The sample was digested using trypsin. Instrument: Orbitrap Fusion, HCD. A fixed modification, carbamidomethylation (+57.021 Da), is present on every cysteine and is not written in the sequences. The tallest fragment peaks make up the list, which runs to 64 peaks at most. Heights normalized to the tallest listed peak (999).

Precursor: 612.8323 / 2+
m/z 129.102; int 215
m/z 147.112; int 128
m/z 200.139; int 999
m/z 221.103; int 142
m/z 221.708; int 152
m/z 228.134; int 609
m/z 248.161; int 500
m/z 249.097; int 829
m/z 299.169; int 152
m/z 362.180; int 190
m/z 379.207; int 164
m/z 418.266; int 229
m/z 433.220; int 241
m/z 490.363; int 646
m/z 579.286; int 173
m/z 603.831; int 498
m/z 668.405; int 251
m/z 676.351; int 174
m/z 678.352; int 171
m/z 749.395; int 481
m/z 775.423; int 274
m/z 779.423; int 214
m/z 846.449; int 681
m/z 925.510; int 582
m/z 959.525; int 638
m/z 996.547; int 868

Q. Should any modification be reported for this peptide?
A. Nope.

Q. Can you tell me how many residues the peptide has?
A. Residue count: 11.

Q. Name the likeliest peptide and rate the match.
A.
* QHLAVELADTK: almost certain, 99%

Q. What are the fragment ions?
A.
249.097  b2-NH3
846.449  y8
959.525  y9
248.161  y2
603.831  p-H2O 2+
775.423  y7
433.220  b4-NH3
129.102  y1-H2O
362.180  b3-NH3
676.351  y6
678.352  b6
379.207  b3
147.112  y1

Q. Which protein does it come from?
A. Protein Daple (CCDC88C, Q9P219), residues 250 to 260.

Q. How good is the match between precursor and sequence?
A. The m/z should be 612.8328 in theory, so the error is -0.8 ppm.